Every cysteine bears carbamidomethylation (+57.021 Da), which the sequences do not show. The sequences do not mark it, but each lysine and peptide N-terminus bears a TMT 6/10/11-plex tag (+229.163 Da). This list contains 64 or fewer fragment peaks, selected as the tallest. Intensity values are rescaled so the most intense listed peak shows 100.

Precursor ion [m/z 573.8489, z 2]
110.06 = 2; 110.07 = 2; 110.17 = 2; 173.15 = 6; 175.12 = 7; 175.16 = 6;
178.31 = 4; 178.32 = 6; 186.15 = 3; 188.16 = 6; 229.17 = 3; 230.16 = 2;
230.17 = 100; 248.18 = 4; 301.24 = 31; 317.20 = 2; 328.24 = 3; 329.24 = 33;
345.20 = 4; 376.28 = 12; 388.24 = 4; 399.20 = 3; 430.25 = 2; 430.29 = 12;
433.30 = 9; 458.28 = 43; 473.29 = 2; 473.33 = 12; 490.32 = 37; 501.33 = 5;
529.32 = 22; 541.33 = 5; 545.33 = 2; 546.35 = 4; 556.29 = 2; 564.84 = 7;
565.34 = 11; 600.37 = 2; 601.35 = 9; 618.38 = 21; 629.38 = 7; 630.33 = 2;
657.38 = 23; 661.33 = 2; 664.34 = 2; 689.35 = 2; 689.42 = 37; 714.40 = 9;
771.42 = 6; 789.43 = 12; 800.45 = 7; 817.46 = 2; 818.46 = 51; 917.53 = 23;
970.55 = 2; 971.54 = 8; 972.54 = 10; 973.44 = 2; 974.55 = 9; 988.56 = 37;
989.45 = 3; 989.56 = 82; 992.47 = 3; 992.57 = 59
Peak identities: 376.28 = y1; 433.30 = y2; 490.32 = y3; 618.38 = y4; 689.42 = y5; 818.46 = y6; 329.24 = b1; 458.28 = b2; 529.32 = b3; 657.38 = b4; 714.40 = b5; 771.42 = b6; 473.29 = y3-NH3; 600.37 = y4-H2O; 601.35 = y4-NH3; 800.45 = y6-H2O; 301.24 = a1; 430.29 = a2; 501.33 = a3; 629.38 = a4; 564.84 = precursor-H2O(2+); 565.34 = precursor-NH3(2+); 230.17 = tag ion
Candidate sequences:
1. VEAQGGK	very strong
Modified residues: only the fixed ones
Elemental formula: C44[13C]8H89N11[15N]2O15
Calculated mass: 1145.6810 Da
Residues the ladder does not order: none

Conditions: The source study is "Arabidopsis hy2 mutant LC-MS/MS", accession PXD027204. The sample derives from Arabidopsis thaliana. Conditions of this sample: strain: Col-4; material: seedlings; genotype: wild type; medium: half-strength Murashige and Skoog, 1% sucrose, agar; fraction: 5. Peptides were produced with trypsin as the protease. Precursors were fragmented using HCD; instrument: Orbitrap Fusion Lumos.